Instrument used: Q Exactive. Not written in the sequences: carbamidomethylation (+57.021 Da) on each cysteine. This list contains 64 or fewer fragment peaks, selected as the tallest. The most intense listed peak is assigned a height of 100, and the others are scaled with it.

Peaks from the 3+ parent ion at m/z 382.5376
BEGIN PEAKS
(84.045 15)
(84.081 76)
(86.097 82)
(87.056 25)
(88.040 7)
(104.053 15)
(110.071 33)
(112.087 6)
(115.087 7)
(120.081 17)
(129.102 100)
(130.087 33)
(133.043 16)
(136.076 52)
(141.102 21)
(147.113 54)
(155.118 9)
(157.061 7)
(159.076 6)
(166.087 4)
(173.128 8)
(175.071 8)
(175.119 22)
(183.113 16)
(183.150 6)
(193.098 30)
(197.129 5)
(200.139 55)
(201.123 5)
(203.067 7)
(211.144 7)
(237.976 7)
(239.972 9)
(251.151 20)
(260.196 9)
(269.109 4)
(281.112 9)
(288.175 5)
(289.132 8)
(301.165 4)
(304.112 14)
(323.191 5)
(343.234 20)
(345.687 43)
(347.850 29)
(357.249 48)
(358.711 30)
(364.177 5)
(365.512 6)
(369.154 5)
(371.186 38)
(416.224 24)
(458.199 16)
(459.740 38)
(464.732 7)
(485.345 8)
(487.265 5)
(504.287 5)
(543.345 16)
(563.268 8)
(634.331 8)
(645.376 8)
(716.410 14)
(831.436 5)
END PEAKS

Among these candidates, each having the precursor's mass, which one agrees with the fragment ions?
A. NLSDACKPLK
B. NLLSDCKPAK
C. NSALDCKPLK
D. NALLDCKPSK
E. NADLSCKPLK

Option A, NLSDACKPLK. Matched fragment ions of the b and y series: 11 for A, 4 for B, 6 for C, 1 for D and 6 for E.

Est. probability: 99%
Annotation: {"129.102": "y1-H2O", "86.097": "imm(L/I)", "84.081": "imm(K-NH3)", "200.139": "a2", "147.113": "y1", "357.249": "y3", "459.740": "y8++", "130.087": "y1-NH3", "358.711": "y6++", "87.056": "a1", "416.224": "y7++", "133.043": "imm(C(cam))", "716.410": "y6", "260.196": "y2", "645.376": "y5", "485.345": "y4", "88.040": "imm(D)", "831.436": "y7", "323.191": "y5++"}